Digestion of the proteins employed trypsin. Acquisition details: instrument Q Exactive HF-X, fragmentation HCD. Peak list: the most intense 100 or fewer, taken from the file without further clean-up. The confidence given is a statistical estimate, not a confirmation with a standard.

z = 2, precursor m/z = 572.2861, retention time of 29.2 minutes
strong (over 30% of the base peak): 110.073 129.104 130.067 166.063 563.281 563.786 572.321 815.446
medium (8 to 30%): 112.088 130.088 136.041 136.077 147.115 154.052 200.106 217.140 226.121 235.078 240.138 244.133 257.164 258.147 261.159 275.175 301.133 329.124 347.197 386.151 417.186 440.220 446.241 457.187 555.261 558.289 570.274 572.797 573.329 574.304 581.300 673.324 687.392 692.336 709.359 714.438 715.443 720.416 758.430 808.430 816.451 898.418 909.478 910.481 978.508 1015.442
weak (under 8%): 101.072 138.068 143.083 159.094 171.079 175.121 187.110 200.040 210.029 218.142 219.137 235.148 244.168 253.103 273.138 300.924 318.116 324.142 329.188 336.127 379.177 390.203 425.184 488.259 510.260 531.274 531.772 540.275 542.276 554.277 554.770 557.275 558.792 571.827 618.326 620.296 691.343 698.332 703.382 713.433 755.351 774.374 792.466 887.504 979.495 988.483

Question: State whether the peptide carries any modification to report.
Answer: Yes, this peptide has formylation on the N-terminus.

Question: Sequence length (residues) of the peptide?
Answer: The peptide has 10 residues.

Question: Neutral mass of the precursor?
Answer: 1142.558 Da, obtained as 2 × (m/z − 1.00728).

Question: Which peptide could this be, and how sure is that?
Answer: (fo)-HYGALQGQNK
Confidence: probable

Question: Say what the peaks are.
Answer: 101.072 Imm-Q, 110.073 Imm-H, 129.104 y1-18, 130.088 y1-17, 136.077 Imm-Y, 138.068 a1, 147.115 y1, 166.063 b1, 244.133 y2-17, 261.159 y2, 301.133 a2, 329.124 b2, 386.151 b3, 446.241 y4, 457.187 b4, 542.276 a5, 557.275 y5-17, 563.281 parent-18^2, 563.786 parent-18^2 isotope, 570.274 b5, 574.304 y5, 687.392 y6, 698.332 b6, 755.351 b7, 758.430 y7, 815.446 y8, 816.451 y8 isotope, 978.508 y9

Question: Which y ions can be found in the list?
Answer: y1, y2, y4, y5, y6, y7, y8 and y9.

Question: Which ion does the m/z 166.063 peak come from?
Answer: The m/z 166.063 peak is b1, meaning the first residue (H), charge 1+.

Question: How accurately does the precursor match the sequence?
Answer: theoretical_mz=572.2807; error=+9.4 ppm.

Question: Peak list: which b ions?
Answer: b1, b2, b3, b4, b5, b6 and b7.